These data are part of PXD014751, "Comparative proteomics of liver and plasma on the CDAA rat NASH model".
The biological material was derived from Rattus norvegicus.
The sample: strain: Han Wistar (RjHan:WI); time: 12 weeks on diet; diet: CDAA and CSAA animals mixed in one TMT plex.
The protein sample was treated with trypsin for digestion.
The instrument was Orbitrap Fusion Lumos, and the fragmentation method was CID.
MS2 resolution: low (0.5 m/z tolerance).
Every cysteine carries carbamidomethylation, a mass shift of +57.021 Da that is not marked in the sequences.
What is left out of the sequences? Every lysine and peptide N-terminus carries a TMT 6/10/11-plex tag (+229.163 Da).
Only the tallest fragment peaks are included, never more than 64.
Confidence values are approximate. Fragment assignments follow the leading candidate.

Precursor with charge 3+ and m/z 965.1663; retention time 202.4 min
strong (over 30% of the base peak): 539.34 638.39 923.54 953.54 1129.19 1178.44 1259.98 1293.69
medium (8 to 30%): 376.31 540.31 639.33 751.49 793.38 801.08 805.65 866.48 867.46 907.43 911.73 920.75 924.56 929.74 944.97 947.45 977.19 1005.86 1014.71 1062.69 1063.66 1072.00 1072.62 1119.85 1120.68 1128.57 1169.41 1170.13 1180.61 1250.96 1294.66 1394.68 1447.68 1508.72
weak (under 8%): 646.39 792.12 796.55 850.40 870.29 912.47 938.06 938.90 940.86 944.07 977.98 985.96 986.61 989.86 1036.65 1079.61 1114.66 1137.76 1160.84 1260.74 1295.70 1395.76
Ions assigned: 376.31: y1 | 539.34: y2 | 638.39: y3 | 751.49: y4 | 866.48: y5 | 923.54: y6 | 1036.65: y7 | 1137.76: y8 | 801.08: y12(2+) | 646.39: b4 | 793.38: b5 | 907.43: b6 | 1079.61: b8 | 1180.61: b9 | 1293.69: b10 | 1394.68: b11 | 1508.72: b12 | 805.65: b13(2+) | 929.74: b15(2+) | 985.96: b16(2+) | 1014.71: b17(2+) | 1072.00: b18(2+) | 1128.57: b19(2+) | 1178.44: b20(2+) | 1259.98: b21(2+) | 792.12: y12-H2O(2+) | 947.45: b7-NH3 | 796.55: b13-H2O(2+) | 977.19: b16-H2O(2+) | 540.31: y2 13C | 639.33: y3 13C | 867.46: y5 13C | 924.56: y6 13C | 1294.66: b10 13C | 1395.76: b11 13C
Potential peptides:
#1 SVTEFNGDTITNTM(ox)TLGDIVYK	0.99
Modifications: oxidation on M14 | Molecular formula: C121[13C]8H207N27[15N]2O43S | Monoisotopic mass: 2892.4832 Da | Precursor mass error: -2.1 ppm | Matched intensity: 68% | Bond coverage: 17 of 21 | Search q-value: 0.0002 | Source protein: Fatty acid-binding protein, liver (Fabp1, P02692) | Protein positions: 100-121 | Protein's organism: Rattus norvegicus | Neutral mass: 2892.477 Da | Residues the ladder does not order: S1-E4, G7-D8